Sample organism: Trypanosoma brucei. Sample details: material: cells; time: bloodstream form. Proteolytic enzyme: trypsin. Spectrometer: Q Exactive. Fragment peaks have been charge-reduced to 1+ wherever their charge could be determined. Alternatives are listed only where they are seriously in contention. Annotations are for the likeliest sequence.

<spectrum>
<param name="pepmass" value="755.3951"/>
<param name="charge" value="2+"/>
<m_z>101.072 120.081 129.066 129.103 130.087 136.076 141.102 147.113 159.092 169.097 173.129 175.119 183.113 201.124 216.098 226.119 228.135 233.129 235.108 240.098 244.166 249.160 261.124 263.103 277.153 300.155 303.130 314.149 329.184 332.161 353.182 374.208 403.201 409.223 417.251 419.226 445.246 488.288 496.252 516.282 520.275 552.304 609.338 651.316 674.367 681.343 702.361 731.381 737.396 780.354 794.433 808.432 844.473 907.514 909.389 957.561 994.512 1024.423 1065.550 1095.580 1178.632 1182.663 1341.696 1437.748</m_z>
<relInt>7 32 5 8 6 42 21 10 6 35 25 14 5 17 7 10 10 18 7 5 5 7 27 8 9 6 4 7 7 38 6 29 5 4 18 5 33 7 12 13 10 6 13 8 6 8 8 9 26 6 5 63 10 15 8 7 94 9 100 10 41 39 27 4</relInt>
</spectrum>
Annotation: y1 +R at 175.12; y3 +SF at 409.22; y4 +S at 496.25; y5 +L at 609.34; y6 +Q at 737.40; y7 +A at 808.43; y8 +W at 994.51; y9 +A at 1065.55; y10 +L at 1178.63; y11 +Y at 1341.70; b2 +AP at 169.10; b3 +Y at 332.16; b4 +L at 445.25; b5 +A at 516.28; b6 +W at 702.36; b3-H2O at 314.15; a2 at 141.10; a4 at 417.25; a5 at 488.29; a6 at 674.37; LS-CO internal at 173.13; LS-H2O internal at 183.11; LS internal at 201.12; PY-CO internal at 233.13; SF internal at 235.11; YL-CO internal at 249.16; PY internal at 261.12; YL internal at 277.15; QLS internal at 329.18; PYL internal at 374.21; imm. Q at 101.07; imm. F at 120.08; imm. Y at 136.08; imm. W at 159.09
Assignment: APYLAWAQLSSFR (firm, 99%)
Formula: C72H104N18O18
Calculated mass: 1508.7776 Da
Error: -1.3 ppm
Backbone bonds with an ion: 10 of 12
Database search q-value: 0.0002
Source protein: Post-transcriptional regulator MKT1 (MKT1, Q587E3)
Position in protein: 174-186
Observed mass: 1508.776 Da
Order not shown by the fragments: A1-P2, S11-F12